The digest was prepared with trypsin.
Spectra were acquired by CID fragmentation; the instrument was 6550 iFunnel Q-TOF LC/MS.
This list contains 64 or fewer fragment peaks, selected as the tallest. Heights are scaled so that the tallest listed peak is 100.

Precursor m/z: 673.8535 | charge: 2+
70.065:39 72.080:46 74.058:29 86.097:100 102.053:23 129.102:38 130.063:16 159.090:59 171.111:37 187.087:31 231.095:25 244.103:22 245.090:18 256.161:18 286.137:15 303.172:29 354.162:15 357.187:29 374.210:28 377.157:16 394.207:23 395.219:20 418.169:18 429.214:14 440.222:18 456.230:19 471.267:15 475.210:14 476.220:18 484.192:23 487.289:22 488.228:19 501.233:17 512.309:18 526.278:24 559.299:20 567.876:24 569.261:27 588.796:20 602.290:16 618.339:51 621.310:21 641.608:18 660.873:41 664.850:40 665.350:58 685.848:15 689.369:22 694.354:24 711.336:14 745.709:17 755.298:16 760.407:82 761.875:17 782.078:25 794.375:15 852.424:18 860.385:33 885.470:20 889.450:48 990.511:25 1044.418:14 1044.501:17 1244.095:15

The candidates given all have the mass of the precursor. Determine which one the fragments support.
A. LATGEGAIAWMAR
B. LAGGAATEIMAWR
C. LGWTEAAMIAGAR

Option C. Matched b and y ions: 0 for A, 0 for B and 12 for C.

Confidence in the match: strong, 90%
Fragment annotation: 74.058 -> imm. T, 86.097 -> imm. L/I, 102.053 -> imm. E, 159.090 -> imm. W, 171.111 -> b2, 231.095 -> int(TE), 303.172 -> y3, 357.187 -> b3, 374.210 -> y4, 440.222 -> b4-H2O, 487.289 -> y5, 569.261 -> b5-H2O, 588.796 -> y11^2+, 618.339 -> y6, 664.850 -> p-H2O^2+, 665.350 -> p-H2O^2+ 13C, 689.369 -> y7, 711.336 -> b7-H2O, 760.407 -> y8, 860.385 -> b8, 889.450 -> y9, 990.511 -> y10, 1044.501 -> b10